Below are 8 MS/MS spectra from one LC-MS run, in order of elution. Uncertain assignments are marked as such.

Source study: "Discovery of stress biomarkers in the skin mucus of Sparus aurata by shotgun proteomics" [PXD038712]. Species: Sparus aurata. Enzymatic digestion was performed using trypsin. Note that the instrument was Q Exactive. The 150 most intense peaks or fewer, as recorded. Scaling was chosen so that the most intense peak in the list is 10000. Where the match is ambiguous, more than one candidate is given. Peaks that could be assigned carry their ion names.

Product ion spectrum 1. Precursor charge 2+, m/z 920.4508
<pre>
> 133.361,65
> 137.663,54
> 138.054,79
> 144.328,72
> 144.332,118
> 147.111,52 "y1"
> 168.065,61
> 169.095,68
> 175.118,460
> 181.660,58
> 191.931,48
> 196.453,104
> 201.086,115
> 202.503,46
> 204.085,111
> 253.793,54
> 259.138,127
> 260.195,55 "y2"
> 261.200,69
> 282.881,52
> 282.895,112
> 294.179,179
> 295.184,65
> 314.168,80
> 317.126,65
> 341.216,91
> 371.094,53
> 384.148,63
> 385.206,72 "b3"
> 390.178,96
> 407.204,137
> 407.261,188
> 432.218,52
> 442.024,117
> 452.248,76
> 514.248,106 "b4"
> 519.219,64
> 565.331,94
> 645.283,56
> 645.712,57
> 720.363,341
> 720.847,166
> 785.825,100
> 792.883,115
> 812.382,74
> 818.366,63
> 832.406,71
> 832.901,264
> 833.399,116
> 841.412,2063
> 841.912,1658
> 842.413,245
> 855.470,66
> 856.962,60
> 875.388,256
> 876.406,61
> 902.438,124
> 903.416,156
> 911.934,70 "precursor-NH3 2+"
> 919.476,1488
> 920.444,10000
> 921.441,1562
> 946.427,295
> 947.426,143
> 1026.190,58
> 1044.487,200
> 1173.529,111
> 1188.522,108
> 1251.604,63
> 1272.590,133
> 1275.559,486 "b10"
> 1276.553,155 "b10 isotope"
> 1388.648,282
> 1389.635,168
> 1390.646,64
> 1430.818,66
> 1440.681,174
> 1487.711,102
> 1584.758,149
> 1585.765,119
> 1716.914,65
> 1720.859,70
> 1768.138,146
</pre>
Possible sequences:
* RPMETFFDNHHPALK [very weak, 30%]

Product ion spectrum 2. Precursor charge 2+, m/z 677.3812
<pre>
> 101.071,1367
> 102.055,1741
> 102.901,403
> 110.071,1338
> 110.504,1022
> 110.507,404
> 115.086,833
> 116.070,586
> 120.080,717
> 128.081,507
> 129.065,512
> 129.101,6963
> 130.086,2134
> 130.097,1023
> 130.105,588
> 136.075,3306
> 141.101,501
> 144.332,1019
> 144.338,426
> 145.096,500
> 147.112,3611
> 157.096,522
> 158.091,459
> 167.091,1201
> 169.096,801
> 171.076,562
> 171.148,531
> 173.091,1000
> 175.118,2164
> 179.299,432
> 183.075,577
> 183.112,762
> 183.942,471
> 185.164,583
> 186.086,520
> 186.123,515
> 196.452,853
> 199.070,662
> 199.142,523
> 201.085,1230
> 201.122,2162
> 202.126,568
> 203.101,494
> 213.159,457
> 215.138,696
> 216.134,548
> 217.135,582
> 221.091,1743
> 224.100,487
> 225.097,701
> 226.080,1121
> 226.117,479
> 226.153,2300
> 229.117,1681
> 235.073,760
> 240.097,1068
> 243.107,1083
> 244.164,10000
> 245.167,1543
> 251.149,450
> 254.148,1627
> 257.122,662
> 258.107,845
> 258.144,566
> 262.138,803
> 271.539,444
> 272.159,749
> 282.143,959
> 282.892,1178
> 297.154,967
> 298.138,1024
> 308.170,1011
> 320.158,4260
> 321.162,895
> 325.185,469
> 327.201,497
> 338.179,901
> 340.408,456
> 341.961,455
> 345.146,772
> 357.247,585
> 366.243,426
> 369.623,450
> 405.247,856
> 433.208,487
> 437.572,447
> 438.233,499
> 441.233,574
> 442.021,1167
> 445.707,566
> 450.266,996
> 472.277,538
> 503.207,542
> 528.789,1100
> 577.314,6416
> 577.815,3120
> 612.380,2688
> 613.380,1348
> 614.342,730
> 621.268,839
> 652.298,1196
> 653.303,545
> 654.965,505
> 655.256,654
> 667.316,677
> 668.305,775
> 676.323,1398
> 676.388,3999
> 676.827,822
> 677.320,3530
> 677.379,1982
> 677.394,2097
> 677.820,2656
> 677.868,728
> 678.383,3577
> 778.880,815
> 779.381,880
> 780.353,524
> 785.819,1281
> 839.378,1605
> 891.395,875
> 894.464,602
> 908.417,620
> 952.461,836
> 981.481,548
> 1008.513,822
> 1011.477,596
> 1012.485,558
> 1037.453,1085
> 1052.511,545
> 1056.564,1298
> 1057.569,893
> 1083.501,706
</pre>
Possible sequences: unassigned

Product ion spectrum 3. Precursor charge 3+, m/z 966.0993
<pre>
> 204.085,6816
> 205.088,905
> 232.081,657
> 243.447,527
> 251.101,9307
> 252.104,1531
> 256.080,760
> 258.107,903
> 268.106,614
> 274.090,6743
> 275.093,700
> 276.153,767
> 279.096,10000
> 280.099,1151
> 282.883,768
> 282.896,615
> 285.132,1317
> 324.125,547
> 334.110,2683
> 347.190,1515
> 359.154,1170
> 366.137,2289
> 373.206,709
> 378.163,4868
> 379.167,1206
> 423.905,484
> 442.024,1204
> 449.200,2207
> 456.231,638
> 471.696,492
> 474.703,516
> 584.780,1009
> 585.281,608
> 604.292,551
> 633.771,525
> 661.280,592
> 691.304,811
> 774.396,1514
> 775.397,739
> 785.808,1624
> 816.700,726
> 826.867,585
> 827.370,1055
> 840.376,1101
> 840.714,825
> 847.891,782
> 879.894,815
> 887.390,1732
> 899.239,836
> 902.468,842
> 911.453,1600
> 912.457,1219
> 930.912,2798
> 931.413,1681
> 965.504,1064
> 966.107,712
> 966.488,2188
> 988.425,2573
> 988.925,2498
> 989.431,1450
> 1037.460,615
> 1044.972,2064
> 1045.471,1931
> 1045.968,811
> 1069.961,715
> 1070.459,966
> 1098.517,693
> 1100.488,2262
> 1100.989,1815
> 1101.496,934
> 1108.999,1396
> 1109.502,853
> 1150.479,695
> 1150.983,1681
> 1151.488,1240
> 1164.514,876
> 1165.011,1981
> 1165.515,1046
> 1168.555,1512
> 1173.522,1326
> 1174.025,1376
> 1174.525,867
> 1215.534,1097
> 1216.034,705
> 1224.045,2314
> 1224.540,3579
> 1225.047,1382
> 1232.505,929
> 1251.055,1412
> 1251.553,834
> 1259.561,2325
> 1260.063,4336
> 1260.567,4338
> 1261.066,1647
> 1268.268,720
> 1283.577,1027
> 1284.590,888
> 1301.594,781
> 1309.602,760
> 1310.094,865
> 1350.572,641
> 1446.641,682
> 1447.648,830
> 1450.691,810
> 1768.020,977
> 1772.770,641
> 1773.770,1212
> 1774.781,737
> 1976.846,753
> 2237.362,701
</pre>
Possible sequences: no peptide assigned

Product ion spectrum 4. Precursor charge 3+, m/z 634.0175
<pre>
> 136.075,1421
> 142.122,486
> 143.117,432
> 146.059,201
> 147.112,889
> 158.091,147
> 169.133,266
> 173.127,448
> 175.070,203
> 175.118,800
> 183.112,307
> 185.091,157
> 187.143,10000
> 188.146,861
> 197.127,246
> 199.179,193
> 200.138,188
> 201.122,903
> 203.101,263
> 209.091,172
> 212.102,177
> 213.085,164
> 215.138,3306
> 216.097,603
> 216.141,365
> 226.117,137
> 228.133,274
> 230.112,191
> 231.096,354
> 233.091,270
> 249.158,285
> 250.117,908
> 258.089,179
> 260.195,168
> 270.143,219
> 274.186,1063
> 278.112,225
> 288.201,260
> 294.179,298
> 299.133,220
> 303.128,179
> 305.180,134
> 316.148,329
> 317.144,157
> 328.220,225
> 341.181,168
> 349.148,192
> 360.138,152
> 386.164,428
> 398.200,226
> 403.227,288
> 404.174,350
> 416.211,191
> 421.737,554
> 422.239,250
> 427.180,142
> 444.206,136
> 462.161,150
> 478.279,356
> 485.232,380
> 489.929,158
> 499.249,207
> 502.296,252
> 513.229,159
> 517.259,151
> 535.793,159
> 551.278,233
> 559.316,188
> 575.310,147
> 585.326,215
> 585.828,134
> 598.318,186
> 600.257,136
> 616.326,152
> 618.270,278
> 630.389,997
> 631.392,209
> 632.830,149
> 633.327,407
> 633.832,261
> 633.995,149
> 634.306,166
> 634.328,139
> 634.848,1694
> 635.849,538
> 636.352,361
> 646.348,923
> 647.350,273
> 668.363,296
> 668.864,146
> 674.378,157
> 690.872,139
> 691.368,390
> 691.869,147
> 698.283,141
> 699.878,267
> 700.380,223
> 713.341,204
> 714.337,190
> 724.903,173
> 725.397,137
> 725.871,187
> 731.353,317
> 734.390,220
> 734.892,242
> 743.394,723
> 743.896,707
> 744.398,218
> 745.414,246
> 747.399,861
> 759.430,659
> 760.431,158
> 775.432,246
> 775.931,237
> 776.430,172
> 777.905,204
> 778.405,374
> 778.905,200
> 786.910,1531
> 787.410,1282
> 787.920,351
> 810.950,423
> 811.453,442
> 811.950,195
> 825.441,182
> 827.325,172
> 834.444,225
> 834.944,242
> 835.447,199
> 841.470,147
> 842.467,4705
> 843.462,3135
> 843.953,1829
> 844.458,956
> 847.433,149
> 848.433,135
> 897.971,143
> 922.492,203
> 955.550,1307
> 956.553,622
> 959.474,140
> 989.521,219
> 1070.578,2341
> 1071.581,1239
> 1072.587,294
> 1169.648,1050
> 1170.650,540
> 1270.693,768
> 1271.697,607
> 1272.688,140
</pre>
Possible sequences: no peptide assigned

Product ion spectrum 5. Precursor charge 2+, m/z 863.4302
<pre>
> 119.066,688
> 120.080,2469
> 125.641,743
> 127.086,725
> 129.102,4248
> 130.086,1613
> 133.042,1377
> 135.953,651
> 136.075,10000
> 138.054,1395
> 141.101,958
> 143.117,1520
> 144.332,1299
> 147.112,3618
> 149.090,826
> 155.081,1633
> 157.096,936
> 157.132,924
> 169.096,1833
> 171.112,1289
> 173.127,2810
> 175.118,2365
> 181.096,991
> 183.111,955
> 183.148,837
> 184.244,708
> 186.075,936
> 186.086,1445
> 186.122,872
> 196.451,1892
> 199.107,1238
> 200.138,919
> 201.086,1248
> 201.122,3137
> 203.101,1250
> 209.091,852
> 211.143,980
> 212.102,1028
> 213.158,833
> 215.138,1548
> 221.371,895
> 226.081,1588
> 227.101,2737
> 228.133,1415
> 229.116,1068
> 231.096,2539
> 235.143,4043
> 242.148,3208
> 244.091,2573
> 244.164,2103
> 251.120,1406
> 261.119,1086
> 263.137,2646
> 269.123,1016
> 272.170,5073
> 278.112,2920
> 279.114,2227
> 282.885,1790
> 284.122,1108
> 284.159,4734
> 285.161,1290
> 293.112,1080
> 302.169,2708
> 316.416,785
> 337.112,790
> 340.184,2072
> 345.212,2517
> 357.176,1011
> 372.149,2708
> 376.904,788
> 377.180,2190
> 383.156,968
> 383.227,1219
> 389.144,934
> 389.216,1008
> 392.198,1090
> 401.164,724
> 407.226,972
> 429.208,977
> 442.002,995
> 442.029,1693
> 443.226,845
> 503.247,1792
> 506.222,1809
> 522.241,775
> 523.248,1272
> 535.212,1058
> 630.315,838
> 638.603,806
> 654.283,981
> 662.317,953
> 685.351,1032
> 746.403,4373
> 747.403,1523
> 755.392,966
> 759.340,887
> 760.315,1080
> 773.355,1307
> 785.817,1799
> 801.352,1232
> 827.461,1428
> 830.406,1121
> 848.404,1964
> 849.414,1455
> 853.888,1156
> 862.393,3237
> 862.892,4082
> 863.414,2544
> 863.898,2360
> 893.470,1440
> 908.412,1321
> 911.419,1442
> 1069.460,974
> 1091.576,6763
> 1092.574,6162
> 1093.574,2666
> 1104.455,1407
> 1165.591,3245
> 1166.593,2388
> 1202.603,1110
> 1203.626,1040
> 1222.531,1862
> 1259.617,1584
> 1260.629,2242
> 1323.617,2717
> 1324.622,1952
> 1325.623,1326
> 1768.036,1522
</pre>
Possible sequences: no reliable match

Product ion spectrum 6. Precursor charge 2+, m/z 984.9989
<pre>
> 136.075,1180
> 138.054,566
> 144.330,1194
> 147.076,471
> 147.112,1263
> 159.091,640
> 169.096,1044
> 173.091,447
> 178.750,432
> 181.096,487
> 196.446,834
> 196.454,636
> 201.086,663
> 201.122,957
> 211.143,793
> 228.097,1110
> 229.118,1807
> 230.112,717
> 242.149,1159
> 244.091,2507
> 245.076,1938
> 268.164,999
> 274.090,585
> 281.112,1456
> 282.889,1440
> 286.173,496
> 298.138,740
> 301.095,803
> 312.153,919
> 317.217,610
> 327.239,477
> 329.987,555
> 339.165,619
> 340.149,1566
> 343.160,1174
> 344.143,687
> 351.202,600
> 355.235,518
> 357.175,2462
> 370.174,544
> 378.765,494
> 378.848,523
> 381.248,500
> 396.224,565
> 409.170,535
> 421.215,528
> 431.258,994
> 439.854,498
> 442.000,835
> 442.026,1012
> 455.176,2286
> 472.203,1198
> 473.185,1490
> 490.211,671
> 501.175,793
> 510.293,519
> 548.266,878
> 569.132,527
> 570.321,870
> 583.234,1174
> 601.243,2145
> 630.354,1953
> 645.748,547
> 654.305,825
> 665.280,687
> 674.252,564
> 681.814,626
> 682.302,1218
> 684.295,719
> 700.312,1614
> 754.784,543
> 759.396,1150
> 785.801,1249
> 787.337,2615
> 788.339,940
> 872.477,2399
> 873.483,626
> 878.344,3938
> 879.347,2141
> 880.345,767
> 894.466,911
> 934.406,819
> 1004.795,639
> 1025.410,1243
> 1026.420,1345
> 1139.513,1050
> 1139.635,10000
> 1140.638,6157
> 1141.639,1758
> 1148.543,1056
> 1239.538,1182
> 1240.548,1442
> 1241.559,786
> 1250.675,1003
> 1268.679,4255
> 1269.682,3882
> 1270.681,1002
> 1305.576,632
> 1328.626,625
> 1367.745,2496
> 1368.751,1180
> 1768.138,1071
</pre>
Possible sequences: unknown

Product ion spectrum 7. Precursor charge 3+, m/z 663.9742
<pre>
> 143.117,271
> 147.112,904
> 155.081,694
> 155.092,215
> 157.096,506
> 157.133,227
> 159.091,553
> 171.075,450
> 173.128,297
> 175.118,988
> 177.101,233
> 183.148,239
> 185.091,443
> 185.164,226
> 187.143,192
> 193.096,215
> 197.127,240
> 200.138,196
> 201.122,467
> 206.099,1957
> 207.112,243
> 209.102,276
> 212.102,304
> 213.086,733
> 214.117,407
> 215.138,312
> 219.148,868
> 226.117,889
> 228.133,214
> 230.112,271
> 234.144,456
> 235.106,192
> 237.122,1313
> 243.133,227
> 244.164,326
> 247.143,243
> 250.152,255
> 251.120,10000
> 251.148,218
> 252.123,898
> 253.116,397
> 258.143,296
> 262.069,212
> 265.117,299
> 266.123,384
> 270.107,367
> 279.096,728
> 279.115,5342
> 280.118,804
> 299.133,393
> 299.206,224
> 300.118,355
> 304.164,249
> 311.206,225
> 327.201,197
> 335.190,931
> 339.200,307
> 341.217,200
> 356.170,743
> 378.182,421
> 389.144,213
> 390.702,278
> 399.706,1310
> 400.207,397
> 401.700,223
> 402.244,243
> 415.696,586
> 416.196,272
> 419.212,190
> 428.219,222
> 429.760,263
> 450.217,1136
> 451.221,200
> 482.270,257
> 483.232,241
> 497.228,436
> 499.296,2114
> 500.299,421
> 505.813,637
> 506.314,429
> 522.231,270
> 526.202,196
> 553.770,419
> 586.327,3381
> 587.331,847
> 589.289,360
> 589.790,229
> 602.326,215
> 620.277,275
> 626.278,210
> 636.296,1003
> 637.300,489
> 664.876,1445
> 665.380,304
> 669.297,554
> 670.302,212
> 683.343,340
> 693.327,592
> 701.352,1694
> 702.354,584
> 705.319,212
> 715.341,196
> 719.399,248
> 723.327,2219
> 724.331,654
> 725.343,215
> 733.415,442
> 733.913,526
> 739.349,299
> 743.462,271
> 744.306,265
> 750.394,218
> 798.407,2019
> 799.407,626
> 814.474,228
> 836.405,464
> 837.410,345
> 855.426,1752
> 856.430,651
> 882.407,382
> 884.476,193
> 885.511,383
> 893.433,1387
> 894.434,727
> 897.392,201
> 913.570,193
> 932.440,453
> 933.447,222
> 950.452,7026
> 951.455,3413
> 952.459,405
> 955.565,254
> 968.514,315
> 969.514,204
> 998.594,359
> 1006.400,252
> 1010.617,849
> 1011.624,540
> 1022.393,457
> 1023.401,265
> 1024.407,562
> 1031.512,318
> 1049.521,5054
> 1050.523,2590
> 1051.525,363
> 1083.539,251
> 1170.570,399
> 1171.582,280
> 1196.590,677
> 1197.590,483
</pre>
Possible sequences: no reliable match
Part of the spectrum fits: HQAQIDHYLALVNNQVK (3+, m/z 664.35): 147.112 [y1] | 266.123 [b2] | 602.326 [y5] | 693.327 [b6] | 814.474 [y7] | 885.511 [y8] | 998.594 [y9]

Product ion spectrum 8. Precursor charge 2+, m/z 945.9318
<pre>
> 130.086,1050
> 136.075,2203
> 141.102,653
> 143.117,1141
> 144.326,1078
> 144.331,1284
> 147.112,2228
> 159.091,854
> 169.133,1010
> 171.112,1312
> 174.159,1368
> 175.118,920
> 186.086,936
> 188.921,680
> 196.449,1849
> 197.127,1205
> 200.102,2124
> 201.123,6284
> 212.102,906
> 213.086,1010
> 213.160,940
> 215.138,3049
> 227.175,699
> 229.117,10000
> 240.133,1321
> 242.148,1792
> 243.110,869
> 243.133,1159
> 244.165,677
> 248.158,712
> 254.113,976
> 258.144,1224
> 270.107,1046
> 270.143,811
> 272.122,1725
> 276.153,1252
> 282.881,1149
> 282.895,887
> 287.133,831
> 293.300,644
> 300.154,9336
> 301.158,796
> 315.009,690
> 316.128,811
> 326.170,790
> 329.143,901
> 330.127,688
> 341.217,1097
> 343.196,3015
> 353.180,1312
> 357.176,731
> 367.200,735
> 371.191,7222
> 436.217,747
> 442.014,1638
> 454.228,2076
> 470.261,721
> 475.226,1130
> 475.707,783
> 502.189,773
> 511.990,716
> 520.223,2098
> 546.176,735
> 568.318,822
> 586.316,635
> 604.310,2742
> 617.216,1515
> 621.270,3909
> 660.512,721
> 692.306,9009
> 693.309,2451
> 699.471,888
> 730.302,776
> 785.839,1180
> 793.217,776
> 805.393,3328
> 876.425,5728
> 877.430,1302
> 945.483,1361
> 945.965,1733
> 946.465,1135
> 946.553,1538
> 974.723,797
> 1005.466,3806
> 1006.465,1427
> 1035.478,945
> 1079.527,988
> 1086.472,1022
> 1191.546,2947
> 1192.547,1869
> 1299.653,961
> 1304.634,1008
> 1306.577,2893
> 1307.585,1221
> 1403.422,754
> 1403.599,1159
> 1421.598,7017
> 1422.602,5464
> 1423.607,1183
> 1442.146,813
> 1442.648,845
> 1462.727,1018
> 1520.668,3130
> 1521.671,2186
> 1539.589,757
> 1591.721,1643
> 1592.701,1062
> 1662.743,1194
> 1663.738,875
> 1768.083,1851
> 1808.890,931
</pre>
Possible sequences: no peptide assigned